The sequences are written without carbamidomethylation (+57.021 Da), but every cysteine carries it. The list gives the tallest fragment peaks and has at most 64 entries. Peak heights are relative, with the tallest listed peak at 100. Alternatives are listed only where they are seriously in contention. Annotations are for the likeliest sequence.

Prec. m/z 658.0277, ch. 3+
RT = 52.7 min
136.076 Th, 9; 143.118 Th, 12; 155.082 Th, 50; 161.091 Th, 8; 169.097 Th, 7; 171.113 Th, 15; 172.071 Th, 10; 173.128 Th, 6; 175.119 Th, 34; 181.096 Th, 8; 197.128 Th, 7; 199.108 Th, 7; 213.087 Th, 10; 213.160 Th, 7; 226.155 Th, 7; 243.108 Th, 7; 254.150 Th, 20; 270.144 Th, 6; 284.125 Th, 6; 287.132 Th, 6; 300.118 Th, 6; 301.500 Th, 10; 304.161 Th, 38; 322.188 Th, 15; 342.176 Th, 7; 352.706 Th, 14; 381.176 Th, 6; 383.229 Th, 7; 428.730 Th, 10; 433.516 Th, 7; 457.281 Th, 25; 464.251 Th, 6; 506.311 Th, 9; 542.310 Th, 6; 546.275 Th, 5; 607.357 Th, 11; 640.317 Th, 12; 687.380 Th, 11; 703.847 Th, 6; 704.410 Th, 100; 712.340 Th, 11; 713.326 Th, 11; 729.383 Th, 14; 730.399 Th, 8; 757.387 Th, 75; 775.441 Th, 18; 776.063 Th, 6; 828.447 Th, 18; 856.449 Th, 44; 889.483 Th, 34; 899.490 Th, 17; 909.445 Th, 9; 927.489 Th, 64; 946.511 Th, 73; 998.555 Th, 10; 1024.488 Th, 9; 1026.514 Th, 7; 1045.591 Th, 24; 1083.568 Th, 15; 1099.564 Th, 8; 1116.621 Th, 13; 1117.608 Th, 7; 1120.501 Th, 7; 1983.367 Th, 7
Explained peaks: 143.118 -> internal VA-28 | 169.097 -> internal AP | 171.113 -> internal VA | 172.071 -> internal GN | 175.119 -> y1 | 181.096 -> internal PT-18 | 199.108 -> internal PT | 243.108 -> internal GNA | 270.144 -> internal APT | 322.188 -> y2 | 342.176 -> internal AVGN | 352.706 -> y6^2 | 383.229 -> internal PTAL | 428.730 -> b8^2 | 464.251 -> b9^2 | 506.311 -> y4 | 607.357 -> y5 | 640.317 -> b6-18 | 687.380 -> y6-17 | 704.410 -> y6 | 757.387 -> b7 | 775.441 -> y7 | 856.449 -> b8 | 889.483 -> y8 | 899.490 -> b18^2 | 927.489 -> b9 | 946.511 -> y9 | 1045.591 -> y10 | 1083.568 -> b11 | 1116.621 -> y11
Putative peptide: DRLEGSVVAVGNAPTALFR (99%)
Calculated monoisotopic mass: 1971.0538 Da
Error: +3.8 ppm
Matched intensity: 65%
Bonds covered: 11 of 18
Residues whose order the peaks leave open: D1-V7, A16-L17

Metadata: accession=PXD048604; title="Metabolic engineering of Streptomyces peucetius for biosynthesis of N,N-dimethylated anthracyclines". The sample material stems from Streptomyces peucetius subsp. caesius. Digestion: trypsin. Spectra from Q Exactive HF, fragmentation method HCD.